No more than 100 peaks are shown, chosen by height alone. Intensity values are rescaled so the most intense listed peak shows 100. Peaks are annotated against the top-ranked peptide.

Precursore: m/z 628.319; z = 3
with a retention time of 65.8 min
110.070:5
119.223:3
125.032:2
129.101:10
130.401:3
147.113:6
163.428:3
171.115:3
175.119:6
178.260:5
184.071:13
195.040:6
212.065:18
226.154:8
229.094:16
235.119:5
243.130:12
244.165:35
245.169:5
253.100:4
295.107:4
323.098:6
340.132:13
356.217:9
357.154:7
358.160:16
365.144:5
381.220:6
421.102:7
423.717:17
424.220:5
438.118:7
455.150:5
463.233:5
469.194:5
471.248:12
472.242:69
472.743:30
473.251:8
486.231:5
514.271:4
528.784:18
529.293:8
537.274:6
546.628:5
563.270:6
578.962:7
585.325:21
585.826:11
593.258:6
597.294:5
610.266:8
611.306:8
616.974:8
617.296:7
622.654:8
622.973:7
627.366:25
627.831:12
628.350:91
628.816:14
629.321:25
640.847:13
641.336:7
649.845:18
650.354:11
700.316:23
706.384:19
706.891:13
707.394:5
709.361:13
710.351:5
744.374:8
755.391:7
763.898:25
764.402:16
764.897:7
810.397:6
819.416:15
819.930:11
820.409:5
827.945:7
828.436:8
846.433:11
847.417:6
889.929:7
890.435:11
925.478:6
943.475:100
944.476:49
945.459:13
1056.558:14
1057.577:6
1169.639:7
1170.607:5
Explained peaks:
943.475	y8
472.242	y8++
944.476	y8 isotope
244.165	y2
472.743	y8++ isotope
763.898	y13++
700.316	PHEQAH internal
585.325	y10++
706.384	y12++
649.845	y11++
528.784	y9++
212.065	b2-NH3
423.717	y7++
358.160	DLE internal
764.402	y13++ isotope
229.094	b2
819.416	y14-NH3++
1056.558	y9
640.847	y11-H2O++
706.891	y12++ isotope
340.132	b3-NH3
709.361	y6
471.248	DLEL internal
585.826	y10++ isotope
846.433	y7
129.101	y1-H2O
356.217	LEL internal
226.154	y2-H2O
622.654	prec-NH3+++
764.897	y13++ 2nd isotope
1169.639	y10
755.391	y13-NH3++
357.154	b3
641.336	y11-NH3++
827.945	y14++
925.478	y8-H2O
147.113	y1
381.220	y3
463.233	y8-H2O++
424.220	y7++ isotope
235.119	PH internal
245.169	y2 isotope
110.070	immonium H
455.150	b4-NH3
707.394	y12++ 2nd isotope
Best hit: NNQDLELLPHEQAHPK (confidence 0.99)
Mods: none
Chemical formula: C81H127N25O27
Monoisotopic mass: 1881.9333 Da
Explained intensity: 61%
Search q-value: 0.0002
Stretches of unproven order: E11-A13

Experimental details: The sample: organism: Saccharomyces cerevisiae. Proteolytic enzyme: trypsin. Fragmentation by HCD.